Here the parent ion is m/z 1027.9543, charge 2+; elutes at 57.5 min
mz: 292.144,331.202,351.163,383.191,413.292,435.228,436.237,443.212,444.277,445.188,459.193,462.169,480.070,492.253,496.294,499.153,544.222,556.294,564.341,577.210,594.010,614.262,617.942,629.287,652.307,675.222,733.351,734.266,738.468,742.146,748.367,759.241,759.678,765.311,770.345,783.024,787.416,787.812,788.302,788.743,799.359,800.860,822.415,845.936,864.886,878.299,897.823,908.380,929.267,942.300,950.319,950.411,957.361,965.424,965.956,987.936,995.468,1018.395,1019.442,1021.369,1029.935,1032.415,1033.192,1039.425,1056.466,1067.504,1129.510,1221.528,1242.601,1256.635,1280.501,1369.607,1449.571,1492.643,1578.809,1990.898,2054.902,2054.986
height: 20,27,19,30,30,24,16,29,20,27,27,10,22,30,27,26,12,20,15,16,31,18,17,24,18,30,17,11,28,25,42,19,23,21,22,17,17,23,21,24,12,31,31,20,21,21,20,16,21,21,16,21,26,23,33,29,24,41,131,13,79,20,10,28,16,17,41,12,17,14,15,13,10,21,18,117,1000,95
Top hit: QGFSGSSFQFM[Oxidation]SGQAGYPR (0.90)
Modified residues: oxidation on M11 | Chemical formula: C90H127N25O29S | Theoretical neutral mass: 2053.8952 Da | Bonds covered: 6 of 18 | Protein match: Inter-alpha-trypsin inhibitor heavy chain H3 isoform X1 (LOC106583443, A0A1S3P657) | Location: 602-620 | Order not fixed by the main ion series: Q1-F8, F10-S12, G13-Q14, Y17-R19
Peaks accounted for:
precursor	2054.902
precursor-NH3++	1019.442
y7	748.367
y10	1129.510
y4	492.253
b5-H2O	459.193
y3	435.228
y11++	629.287
y9-NH3	965.424
b14	1492.643
b9-H2O	908.380

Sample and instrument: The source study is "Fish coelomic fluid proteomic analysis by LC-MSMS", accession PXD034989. The protease here was trypsin. The peptides were measured on timsTOF Pro.